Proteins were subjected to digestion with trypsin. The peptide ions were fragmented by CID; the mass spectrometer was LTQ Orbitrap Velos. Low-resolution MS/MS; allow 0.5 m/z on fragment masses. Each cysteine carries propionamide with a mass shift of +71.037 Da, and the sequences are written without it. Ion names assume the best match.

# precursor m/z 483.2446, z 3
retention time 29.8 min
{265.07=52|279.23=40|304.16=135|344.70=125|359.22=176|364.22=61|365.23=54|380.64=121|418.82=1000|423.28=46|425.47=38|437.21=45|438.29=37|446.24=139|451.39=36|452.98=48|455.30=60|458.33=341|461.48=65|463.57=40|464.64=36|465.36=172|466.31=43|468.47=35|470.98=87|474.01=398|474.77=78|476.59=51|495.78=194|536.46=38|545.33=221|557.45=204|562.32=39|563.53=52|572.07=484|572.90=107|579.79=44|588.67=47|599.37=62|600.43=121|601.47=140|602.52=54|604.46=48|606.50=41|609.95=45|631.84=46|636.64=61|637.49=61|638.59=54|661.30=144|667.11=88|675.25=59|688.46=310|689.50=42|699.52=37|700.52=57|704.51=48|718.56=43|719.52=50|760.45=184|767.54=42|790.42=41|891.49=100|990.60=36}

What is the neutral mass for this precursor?
From (m/z − 1.00728) × 3 we get 1446.712 Da.

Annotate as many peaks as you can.
- 359.22: y3 +SPR
- 458.33: y4 +V
- 557.45: y5 +V
- 688.46: y6 +M
- 344.70: y6 2+
- 609.95: y11 2+
- 661.30: b6
- 760.45: b7 +V
- 380.64: b7 2+
- 891.49: b8 +M
- 446.24: b8 2+
- 990.60: b9 +V
- 495.78: b9 2+
- 545.33: b10 2+ +V
- 689.50: y6 isotope

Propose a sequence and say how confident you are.
TQTSNEVMVVSPR (0.99)

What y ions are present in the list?
y3, y4, y5, y6 and y11.